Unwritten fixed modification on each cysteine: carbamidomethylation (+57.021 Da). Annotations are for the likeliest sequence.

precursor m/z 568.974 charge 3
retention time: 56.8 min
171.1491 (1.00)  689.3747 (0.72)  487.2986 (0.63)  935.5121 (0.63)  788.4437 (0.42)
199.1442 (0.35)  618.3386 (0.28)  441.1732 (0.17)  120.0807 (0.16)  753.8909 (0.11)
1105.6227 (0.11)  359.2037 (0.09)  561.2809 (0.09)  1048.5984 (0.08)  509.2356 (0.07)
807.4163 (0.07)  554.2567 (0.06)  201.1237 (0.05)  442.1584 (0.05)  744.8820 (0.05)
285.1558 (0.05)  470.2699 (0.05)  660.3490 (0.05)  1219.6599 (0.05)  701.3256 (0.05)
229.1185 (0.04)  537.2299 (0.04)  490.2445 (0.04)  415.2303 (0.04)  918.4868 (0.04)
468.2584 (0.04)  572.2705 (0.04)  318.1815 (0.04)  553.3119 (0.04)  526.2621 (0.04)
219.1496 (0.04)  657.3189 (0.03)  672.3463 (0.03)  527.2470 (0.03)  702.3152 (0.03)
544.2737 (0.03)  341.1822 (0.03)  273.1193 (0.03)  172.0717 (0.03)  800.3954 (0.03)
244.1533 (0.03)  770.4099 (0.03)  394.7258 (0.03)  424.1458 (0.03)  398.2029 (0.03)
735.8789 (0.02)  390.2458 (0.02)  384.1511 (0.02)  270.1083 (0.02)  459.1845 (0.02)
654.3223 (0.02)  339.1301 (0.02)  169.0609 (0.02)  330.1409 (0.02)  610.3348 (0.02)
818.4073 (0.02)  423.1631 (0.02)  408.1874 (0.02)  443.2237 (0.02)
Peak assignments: a2 = 171.15, y6 = 689.37, y4 = 487.30, y8 = 935.51, y7 = 788.44, b2 = 199.14, y5 = 618.34, imm F = 120.08, y14^2 = 753.89, y10 = 1105.62, y9 = 1048.60, VE-CO internal = 201.12, y14-H2O^2 = 744.88, NGL internal = 285.16, y4-NH3 = 470.27, y11 = 1219.66, VE internal = 229.12, y8-NH3 = 918.49, y8^2 = 468.26, GLF internal = 318.18, y10^2 = 553.31, b7 = 657.32, y6-NH3 = 672.35, GTN internal = 273.12, NG internal = 172.07, y4^2 = 244.15, b8 = 770.41, y7^2 = 394.73, y3 = 390.25, GTNG internal = 330.14, y11^2 = 610.33
Sequence: VVEGTNGLFVAMPSRK
Certainty: high
Modified residues: none
Source protein: Putative septation protein SpoVG (spoVG, A0A857DDQ2)
Residues whose order the peaks leave open: E3-T5, S14-K16

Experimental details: Sample source (organism): Dehalobacter restrictus. The protease used was trypsin. The peptide ions were fragmented by HCD; the mass spectrometer was Orbitrap Exploris 480.